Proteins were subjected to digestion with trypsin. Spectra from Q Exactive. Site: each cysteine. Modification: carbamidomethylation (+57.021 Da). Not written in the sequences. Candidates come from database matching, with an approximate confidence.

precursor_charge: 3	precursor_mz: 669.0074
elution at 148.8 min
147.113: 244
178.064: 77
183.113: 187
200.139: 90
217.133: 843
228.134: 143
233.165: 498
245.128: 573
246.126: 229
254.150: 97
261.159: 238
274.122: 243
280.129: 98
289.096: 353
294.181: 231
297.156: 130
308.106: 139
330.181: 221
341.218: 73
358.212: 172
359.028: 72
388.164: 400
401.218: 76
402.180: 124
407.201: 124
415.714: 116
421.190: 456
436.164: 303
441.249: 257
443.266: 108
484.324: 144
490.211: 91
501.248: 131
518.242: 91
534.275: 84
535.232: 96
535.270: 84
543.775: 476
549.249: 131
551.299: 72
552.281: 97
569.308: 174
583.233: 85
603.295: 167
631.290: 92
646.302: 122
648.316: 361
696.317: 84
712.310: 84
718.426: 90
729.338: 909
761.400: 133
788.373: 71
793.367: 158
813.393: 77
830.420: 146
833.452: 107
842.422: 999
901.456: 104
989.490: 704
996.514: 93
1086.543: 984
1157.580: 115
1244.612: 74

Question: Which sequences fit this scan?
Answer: LFCLNLSAPFICQFFK (confidence 99%)

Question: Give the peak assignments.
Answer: 147.113 -> y1, 294.181 -> y2, 441.249 -> y3, 569.308 -> y4, 729.338 -> y5, 842.422 -> y6, 989.490 -> y7, 1086.543 -> y8, 543.775 -> y8(2+), 1157.580 -> y9, 1244.612 -> y10, 261.159 -> b2, 421.190 -> b3, 534.275 -> b4, 648.316 -> b5, 761.400 -> b6, 551.299 -> y4-H2O, 552.281 -> y4-NH3, 712.310 -> y5-NH3, 631.290 -> b5-NH3, 830.420 -> b7-H2O, 901.456 -> b8-H2O, 233.165 -> a2, 200.139 -> LN-CO internal, 217.133 -> PF-CO internal, 228.134 -> LN internal, 245.128 -> PF internal, 246.126 -> CL-CO internal, 274.122 -> CL internal, 289.096 -> CQ internal, 308.106 -> FC internal, 341.218 -> LNL internal, 358.212 -> PFI internal, 388.164 -> CLN internal, 402.180 -> ICQ internal, 436.164 -> CQF internal, 501.248 -> CLNL internal, 518.242 -> PFIC internal, 535.232 -> FCLN internal, 549.249 -> FICQ internal, 583.233 -> CQFF internal, 646.302 -> PFICQ internal, 793.367 -> PFICQF internal